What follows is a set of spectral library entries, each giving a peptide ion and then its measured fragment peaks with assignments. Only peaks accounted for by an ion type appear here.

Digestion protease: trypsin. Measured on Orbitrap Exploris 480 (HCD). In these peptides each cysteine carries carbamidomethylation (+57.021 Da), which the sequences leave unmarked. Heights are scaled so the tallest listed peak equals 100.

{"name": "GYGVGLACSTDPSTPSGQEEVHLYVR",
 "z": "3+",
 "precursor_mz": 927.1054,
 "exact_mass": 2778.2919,
 "Mz": [129.102, 133.043, 136.076, 157.097, 171.113, 175.119, 185.092, 193.097, 214.118, 221.092, 232.075, 274.187, 278.113, 437.251, 464.144, 519.294, 529.277, 547.288, 550.334, 600.314, 615.318, 687.401, 707.360, 748.880, 757.883, 786.465, 841.418, 849.926, 907.437, 915.508, 1001.477, 1044.548, 1081.485, 1117.018, 1172.608, 1202.065, 1229.626, 1316.657, 1396.696, 1413.714, 1514.760, 1601.792, 1698.852],
 "height": [17, 6, 12, 6, 6, 18, 6, 21, 6, 14, 8, 8, 37, 20, 12, 13, 9, 5, 17, 9, 6, 25, 54, 9, 13, 12, 6, 63, 5, 12, 8, 16, 16, 13, 6, 9, 15, 13, 6, 100, 9, 7, 30],
 "label": ["int(GV-CO)", "immonium C(cam)", "immonium Y", "int(GV)", "int(GL)", "y1", "int(PS)", "a2", "int(GVG)", "b2", "int(AC)", "y2", "b3", "y3", "int(CSTD)", "a6", "b6-H2O", "b6", "y4", "b7-H2O", "y10++", "y5", "y12++", "y13-H2O++", "y13++", "y6", "y15-NH3++", "y15++", "y16++", "y7", "y18++", "y8", "y19++", "y20++", "y9", "y22++", "y10", "y11", "y12-NH3", "y12", "y13", "y14", "y15"]}
Chance of being right: 99%

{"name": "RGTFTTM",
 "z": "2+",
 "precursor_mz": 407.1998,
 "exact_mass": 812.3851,
 "Mz": [120.081, 150.058, 197.104, 214.130, 233.096, 251.106, 273.145, 287.181, 315.178, 323.669, 434.252, 462.246, 535.298, 545.283, 563.295, 636.347, 646.329, 664.342],
 "height": [22, 100, 3, 4, 6, 31, 9, 2, 23, 7, 26, 33, 37, 52, 29, 42, 15, 19],
 "label": ["immonium F", "y1", "b2-NH3", "b2", "y2-H2O", "y2", "b5-H2O++", "a3", "b3", "b6-H2O++", "a4", "b4", "a5", "b5-H2O", "b5", "a6", "b6-H2O", "b6"]}
Chance of being right: 98%

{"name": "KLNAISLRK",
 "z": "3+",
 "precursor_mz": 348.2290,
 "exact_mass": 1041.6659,
 "Mz": [129.102, 130.085, 147.113, 158.092, 173.128, 186.087, 201.124, 225.161, 228.135, 252.168, 286.188, 299.173, 303.215, 339.200, 342.556, 356.230, 357.227, 399.274, 401.252, 409.256, 410.240, 416.298, 427.268, 457.794, 485.321, 486.308, 503.330, 616.416, 687.451],
 "height": [21, 2, 5, 3, 4, 3, 3, 3, 7, 11, 4, 9, 7, 12, 6, 6, 8, 10, 6, 4, 30, 13, 25, 8, 5, 9, 100, 8, 7],
 "label": ["y1-H2O", "y1-NH3", "y1", "int(NA-CO)", "int(IS-CO)", "int(NA)", "int(IS)", "b2-NH3", "int(LN)", "y4++", "y2-NH3", "int(LNA)", "y2", "b3-NH3", "prec-NH3+++", "b3", "int(SLR)", "y3-NH3", "y7++", "b4-H2O", "b4-NH3", "y3", "b4", "y8++", "y4-H2O", "y4-NH3", "y4", "y5", "y6"]}
Chance of being right: 99%

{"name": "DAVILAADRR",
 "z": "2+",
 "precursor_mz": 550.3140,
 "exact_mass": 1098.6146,
 "Mz": [159.076, 175.119, 187.072, 258.144, 286.140, 313.210, 314.191, 331.220, 351.207, 371.231, 399.225, 407.749, 457.284, 492.801, 500.261, 512.306, 517.287, 541.308, 570.310, 571.296, 583.349, 588.321, 683.395, 684.380, 701.406, 796.479, 797.467, 814.486, 925.505],
 "height": [18, 62, 50, 9, 100, 13, 8, 71, 15, 7, 35, 31, 18, 51, 8, 11, 5, 20, 15, 25, 8, 20, 20, 35, 21, 14, 24, 13, 11],
 "label": ["a2", "y1", "b2", "a3", "b3", "y2-H2O", "y2-NH3", "y2", "y6++", "a4", "b4", "y7++", "y8++", "y9++", "y4-NH3", "b5", "y4", "prec-H2O++", "y5-H2O", "y5-NH3", "b6", "y5", "y6-H2O", "y6-NH3", "y6", "y7-H2O", "y7-NH3", "y7", "b9"]}
Chance of being right: 99%